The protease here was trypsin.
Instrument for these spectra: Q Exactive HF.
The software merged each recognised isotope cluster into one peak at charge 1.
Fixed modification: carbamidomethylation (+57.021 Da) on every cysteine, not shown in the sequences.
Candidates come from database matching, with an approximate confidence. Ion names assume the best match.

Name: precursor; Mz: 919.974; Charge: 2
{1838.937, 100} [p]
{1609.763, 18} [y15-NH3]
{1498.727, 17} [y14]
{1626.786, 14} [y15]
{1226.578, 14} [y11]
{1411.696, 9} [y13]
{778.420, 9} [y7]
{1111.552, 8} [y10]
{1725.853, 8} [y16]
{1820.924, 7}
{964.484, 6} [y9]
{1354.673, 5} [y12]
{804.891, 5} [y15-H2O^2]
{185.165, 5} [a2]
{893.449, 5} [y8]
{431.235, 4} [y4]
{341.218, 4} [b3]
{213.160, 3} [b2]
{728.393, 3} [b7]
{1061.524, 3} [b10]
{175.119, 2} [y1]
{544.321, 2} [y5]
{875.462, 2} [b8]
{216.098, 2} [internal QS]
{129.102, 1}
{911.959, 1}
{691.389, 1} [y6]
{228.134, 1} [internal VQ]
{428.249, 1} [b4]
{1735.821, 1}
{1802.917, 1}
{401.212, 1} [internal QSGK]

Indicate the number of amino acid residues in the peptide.
17 amino acid residues.

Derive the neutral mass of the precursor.
It comes to 1837.933 Da, via (m/z − 1.00728) × 2.

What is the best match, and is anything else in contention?
IVQSGKDFADSFLGAQR
Reliability: confident, 99%

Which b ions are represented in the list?
b2, b3, b4, b7, b8 and b10.

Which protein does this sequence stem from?
Methylcrotonoyl-CoA carboxylase subunit alpha, mitochondrial (MCCA, Q42523), residues 206 to 222 (other genes whose proteins hold it: 2).

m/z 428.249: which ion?
At m/z 428.249: b4, corresponding to the first 4 residues (IVQS), charge 1+.